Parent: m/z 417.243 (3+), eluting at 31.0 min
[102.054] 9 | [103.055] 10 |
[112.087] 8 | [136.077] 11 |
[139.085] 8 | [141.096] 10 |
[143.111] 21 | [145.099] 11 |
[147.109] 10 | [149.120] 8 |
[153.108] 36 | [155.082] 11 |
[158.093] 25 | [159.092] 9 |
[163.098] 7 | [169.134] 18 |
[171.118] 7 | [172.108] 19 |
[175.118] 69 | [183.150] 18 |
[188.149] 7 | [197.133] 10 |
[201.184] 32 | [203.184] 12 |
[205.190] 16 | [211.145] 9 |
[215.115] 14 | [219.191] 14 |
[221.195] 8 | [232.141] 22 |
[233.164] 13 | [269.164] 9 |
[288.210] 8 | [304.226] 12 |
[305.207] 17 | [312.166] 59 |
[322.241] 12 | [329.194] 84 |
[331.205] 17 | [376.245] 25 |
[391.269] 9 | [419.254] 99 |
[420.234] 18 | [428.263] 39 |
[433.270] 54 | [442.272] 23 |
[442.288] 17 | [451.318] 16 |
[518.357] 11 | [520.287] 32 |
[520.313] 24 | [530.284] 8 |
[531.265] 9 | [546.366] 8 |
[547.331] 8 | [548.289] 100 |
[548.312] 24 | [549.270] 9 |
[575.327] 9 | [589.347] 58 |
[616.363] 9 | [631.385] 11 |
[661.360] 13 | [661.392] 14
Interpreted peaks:
102.054: E immonium
112.087: R-NH3 immonium
155.082: internal-PG
158.093: y1-NH3
175.118: y1
183.150: internal-LP-CO
211.145: internal-LP
215.115: y2-NH3
232.141: y2
312.166: y3-NH3
329.194: y3
419.254: b1
442.272: y4
520.313: a2
530.284: b2-H2O
531.265: b2-NH3
548.289: b2
589.347: y5
661.392: b3
Candidate peptides:
1) [iTRAQ8plex]-NELFLPGR - confident
Calculated mass: 1248.7133 Da
Bond coverage: 7 of 7
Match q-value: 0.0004
Protein match: IK cytokine (IK, A0ABI8AAY7)
Position in protein: 229-236
Organism: Felis catus
Residues whose order the peaks leave open: none

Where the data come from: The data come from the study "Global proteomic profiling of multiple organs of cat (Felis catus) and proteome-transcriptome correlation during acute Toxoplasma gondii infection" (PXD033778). Source species: Felis catus. Sample conditions: time: 7 days post-infection. Digested with trypsin. MS/MS acquired on TripleTOF 5600.